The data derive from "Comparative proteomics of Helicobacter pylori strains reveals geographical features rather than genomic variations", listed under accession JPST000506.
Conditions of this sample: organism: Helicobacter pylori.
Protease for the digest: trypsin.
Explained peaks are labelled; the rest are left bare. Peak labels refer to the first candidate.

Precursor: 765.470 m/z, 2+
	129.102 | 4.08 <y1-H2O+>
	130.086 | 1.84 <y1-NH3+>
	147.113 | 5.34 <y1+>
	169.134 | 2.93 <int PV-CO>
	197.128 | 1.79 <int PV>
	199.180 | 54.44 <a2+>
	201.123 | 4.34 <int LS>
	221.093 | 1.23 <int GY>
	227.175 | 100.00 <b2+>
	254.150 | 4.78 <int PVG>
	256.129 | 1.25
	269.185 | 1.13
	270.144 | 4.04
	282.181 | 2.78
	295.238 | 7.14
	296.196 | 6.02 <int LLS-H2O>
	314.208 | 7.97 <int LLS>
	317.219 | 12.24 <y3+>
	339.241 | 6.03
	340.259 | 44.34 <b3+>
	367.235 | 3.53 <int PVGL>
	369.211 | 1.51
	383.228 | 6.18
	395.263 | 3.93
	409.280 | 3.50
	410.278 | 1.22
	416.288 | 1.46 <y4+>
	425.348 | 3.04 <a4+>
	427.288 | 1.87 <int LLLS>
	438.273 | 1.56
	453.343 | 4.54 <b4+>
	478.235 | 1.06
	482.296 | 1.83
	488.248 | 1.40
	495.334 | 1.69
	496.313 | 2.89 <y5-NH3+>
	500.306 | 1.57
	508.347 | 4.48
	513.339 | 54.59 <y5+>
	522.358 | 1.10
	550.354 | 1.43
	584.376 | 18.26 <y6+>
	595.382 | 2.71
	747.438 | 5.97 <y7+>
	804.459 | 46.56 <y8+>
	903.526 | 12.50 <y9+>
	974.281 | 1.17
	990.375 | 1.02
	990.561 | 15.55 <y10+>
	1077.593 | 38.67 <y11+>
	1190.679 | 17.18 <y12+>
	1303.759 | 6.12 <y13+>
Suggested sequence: LLLLSSVGYAPVGLK (0.99)
Chemical formula: C73H124N16O19
Calculated mass: 1528.9229 Da
Intensity explained: 89%
Species: Helicobacter pylori
Neutral mass: 1528.925 Da
Order taken from the database: G13-L14